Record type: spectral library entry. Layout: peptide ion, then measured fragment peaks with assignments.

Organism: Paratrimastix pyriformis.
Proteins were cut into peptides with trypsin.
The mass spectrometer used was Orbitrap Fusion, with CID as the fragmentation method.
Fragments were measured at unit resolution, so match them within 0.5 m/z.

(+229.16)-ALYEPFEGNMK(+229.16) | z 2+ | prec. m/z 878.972
273.32: I = 48 a1; 301.28: I = 165 b1; 370.24: I = 60; 376.38: I = 90 y1; 377.36: I = 42
386.42: I = 53 a2; 414.32: I = 264 b2; 415.36: I = 93 b2 iso1; 444.35: I = 46; 507.31: I = 54 y2
515.41: I = 49; 549.40: I = 53 a3; 577.35: I = 289 b3; 578.38: I = 135 b3 iso1; 643.37: I = 42
678.34: I = 363 y4; 679.41: I = 205 y4 iso1; 688.38: I = 79 b4-H2O; 700.53: I = 40; 706.37: I = 797 b4
707.44: I = 494; 771.51: I = 47; 801.74: I = 83; 807.44: I = 84 y5; 808.67: I = 54
830.47: I = 209; 844.17: I = 39; 846.74: I = 69; 847.39: I = 80; 848.26: I = 70
856.68: I = 54; 857.53: I = 38; 858.27: I = 73; 870.70: I = 327; 954.61: I = 44 y6
955.64: I = 45; 957.52: I = 61; 987.58: I = 47; 1035.56: I = 39; 1051.60: I = 741 y7
1052.80: I = 1000; 1070.71: I = 95; 1079.66: I = 96 b7; 1080.68: I = 114; 1115.65: I = 86
1162.74: I = 49 y8-H2O; 1163.75: I = 71 y8-NH3; 1180.67: I = 139 y8; 1181.76: I = 226; 1243.77: I = 88
1251.82: I = 59; 1290.90: I = 147; 1314.93: I = 72; 1343.78: I = 121 y9; 1344.83: I = 250
1382.92: I = 56; 1456.84: I = 43 y10; 1457.92: I = 170; 1528.98: I = 105; 1599.98: I = 80
1600.91: I = 100; 1601.96: I = 154; 1602.98: I = 288; 1603.92: I = 119
Certainty: 99%

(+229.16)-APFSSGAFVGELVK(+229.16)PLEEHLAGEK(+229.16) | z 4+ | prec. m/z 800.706
301.31: I = 102 b1; 376.25: I = 120 y1; 379.94: I = 118; 388.99: I = 64; 424.41: I = 106 b7++
497.93: I = 197; 505.19: I = 75 y2; 507.36: I = 63; 545.31: I = 85 b3; 547.53: I = 237
562.34: I = 585 y3; 563.31: I = 161 y3 iso1; 575.92: I = 125; 632.19: I = 66; 633.36: I = 1000 y4
634.44: I = 317 y4 iso1; 635.38: I = 64; 640.73: I = 109; 641.46: I = 73 y13+++; 676.62: I = 261 y10++
684.44: I = 68 y14+++; 696.99: I = 107 b12++; 719.34: I = 74 b5; 736.85: I = 73; 746.47: I = 254 y5
747.45: I = 137 y5 iso1; 756.50: I = 72; 769.39: I = 112; 776.50: I = 77 b6; 785.61: I = 127
789.29: I = 103; 809.48: I = 95; 810.14: I = 137; 819.12: I = 717 b19+++; 820.15: I = 121
847.52: I = 501 b7; 848.55: I = 196 b7 iso1; 854.85: I = 85; 855.57: I = 323; 857.02: I = 972 y20+++
880.78: I = 905; 899.67: I = 152; 904.74: I = 344 y12++; 905.43: I = 162; 906.33: I = 64
925.30: I = 677 b14++; 926.23: I = 389; 942.71: I = 161; 961.69: I = 182; 967.81: I = 270
994.55: I = 174 b8; 995.52: I = 168; 1015.34: I = 134; 1016.25: I = 138; 1026.57: I = 148
1054.79: I = 895; 1055.94: I = 60; 1094.52: I = 117 b17++ or y16-H2O++; 1095.58: I = 390; 1104.04: I = 107 y16++
1104.78: I = 97; 1159.84: I = 635; 1351.96: I = 85; 1352.94: I = 103
Certainty: 99%

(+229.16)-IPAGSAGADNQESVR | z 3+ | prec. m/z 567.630
175.18: I = 165 y1; 230.23: I = 68; 274.30: I = 86 y2; 319.29: I = 107; 343.38: I = 331 b1
354.81: I = 409; 361.20: I = 325 y3; 363.78: I = 229; 376.32: I = 60; 391.58: I = 52
392.29: I = 1000 b7++; 393.01: I = 64; 424.27: I = 91 y7++; 427.84: I = 592 b8++; 459.80: I = 146 y8++
476.25: I = 87 b9-H2O++; 479.54: I = 150; 485.19: I = 94 b9++; 488.29: I = 444 y9++; 490.23: I = 319 y4
511.36: I = 97 b3; 523.79: I = 161 y10++; 532.11: I = 87; 536.24: I = 49; 542.23: I = 98 b10++
546.22: I = 69; 548.27: I = 116; 549.80: I = 149; 551.73: I = 55; 555.04: I = 52
555.98: I = 727; 558.14: I = 79; 558.89: I = 133; 561.73: I = 198 parent-H2O+++; 586.26: I = 109
587.20: I = 53; 597.60: I = 67; 606.33: I = 353 b11++; 618.30: I = 147 y5; 627.27: I = 75
637.36: I = 200 b5-H2O; 655.31: I = 197 b5; 662.40: I = 165; 670.85: I = 472 b12++; 704.32: I = 63
705.50: I = 181 b13-H2O++; 714.33: I = 120 b13++ or y6-H2O; 715.32: I = 79; 726.47: I = 386 b6; 732.38: I = 205 y6
746.15: I = 132; 755.04: I = 523 b14-H2O++; 763.95: I = 98 b14++; 783.47: I = 183 b7; 829.34: I = 52 y7-H2O
830.37: I = 150 y7-NH3; 847.60: I = 590 y7; 854.61: I = 89 b8; 918.40: I = 97 y8; 958.44: I = 73 y9-NH3
969.83: I = 55; 975.46: I = 233 y9; 976.52: I = 114 y9 iso1; 979.69: I = 70
Certainty: 99%

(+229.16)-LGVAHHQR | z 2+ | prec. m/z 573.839
175.25: I = 53 y1; 186.15: I = 65; 190.01: I = 32; 214.18: I = 52; 230.05: I = 159
315.42: I = 47; 339.90: I = 29; 343.26: I = 103 b1; 343.93: I = 39; 368.03: I = 28
379.95: I = 33; 400.41: I = 47 b2; 408.98: I = 30; 419.42: I = 30; 422.90: I = 47
440.41: I = 125 y3; 441.56: I = 29 y3 iso1; 442.22: I = 52; 442.86: I = 51; 459.97: I = 38
471.12: I = 29; 477.81: I = 30; 488.20: I = 39; 495.36: I = 119; 497.43: I = 57
499.28: I = 152 b3; 500.70: I = 38; 502.89: I = 310; 507.03: I = 44; 508.48: I = 75
515.98: I = 34; 516.71: I = 223; 517.84: I = 78; 534.62: I = 34; 535.58: I = 109
537.63: I = 76; 541.19: I = 64; 542.70: I = 184; 543.69: I = 253; 551.81: I = 82
553.00: I = 155; 554.57: I = 91; 555.84: I = 437; 556.84: I = 125; 565.10: I = 555 parent-H2O++
567.84: I = 116; 568.53: I = 58; 648.29: I = 72 y5; 671.39: I = 46; 679.64: I = 36
707.48: I = 261 b5; 747.59: I = 33; 753.13: I = 43; 753.79: I = 1000; 755.04: I = 28
804.28: I = 312 y7; 805.59: I = 43; 844.49: I = 92 b6; 917.65: I = 70; 936.81: I = 31
972.56: I = 178 b7; 988.50: I = 41; 989.52: I = 362; 990.46: I = 83
Certainty: 98%